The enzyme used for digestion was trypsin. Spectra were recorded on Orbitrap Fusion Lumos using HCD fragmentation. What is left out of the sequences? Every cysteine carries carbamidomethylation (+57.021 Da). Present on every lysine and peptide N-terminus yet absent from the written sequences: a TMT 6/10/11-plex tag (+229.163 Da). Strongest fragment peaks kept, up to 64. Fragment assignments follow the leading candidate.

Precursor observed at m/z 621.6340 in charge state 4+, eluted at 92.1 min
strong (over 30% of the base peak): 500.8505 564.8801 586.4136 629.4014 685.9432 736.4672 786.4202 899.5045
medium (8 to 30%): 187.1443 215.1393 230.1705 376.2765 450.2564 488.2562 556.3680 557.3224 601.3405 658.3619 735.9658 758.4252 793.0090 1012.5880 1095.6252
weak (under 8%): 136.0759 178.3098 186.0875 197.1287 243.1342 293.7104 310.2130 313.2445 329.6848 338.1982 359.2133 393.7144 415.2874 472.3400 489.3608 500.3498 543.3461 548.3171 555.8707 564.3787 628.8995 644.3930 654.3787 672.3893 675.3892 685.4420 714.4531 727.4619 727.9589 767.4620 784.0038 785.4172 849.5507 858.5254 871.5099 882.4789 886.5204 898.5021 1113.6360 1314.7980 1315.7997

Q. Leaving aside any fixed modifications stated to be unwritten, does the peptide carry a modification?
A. Modifications to report: none.

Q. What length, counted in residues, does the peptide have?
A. The peptide is 16 residues long.

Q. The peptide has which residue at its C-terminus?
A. Lysine, i.e. K.

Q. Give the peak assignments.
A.
mz,ion
376.2765,y1
489.3608,y2
586.4136,y3
293.7104,y3++
472.3400,y4++
500.8505,y5++
564.8801,y6++
629.4014,y7++
685.9432,y8++
736.4672,y9++
793.0090,y10++
849.5507,y11++
359.2133,b1
488.2562,b2
601.3405,b3
658.3619,b4
786.4202,b5
899.5045,b6
1012.5880,b7
1113.6360,b8
556.3680,y6-NH3++
727.4619,y9-H2O++
727.9589,y9-NH3++
784.0038,y10-H2O++
882.4789,b6-NH3
1095.6252,b8-H2O
758.4252,a5
871.5099,a6
186.0875,GQ internal
187.1443,IT-CO internal
197.1287,IT-H2O internal
215.1393,IT internal
243.1342,EL internal
415.2874,GK internal
543.3461,QGK internal
672.3893,EQGK internal
230.1705,intact tag

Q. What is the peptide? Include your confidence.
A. EELGQLITLEQGKPLK - very high, 99%

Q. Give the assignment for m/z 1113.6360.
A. The signal at m/z 1113.6360 corresponds to b8, namely the first 8 residues (EELGQLIT), charge 1+.

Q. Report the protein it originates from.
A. Succinate-semialdehyde dehydrogenase, mitochondrial (ALDH5F1, Q9SAK4), residues 130 to 145; the same sequence is also encoded elsewhere (other genes: 2).

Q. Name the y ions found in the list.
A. y1, y2, y3, y4, y5, y6, y7, y8, y9, y10 and y11.